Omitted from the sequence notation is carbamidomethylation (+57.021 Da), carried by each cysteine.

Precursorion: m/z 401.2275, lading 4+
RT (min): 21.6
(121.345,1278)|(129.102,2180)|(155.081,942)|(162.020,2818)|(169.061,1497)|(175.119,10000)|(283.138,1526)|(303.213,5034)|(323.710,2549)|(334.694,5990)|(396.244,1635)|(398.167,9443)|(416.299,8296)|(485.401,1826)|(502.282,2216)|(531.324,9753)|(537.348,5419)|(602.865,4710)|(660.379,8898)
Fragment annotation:
175.12	y1
531.32	y4
398.17	b4
660.38	y11++
416.30	y3
334.69	y5++
303.21	y2
602.87	y10++
502.28	y13+++
283.14	b3
155.08	b2
Call: PGQDIRPIGHDIKR (very strong)
Formula: C69H116N24O20 | Calculated mass: 1600.8798 Da | Error: +0.7 ppm | Explained intensity: 78% | Protein match: Gephyrin (GPHN, Q9NQX3) | Taxon: Homo sapiens | Order not shown by the fragments: I5-G9

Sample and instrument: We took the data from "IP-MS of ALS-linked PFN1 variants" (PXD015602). Organism of origin: Homo sapiens. The peptides result from digestion with trypsin. Data were collected with HCD fragmentation on Q Exactive.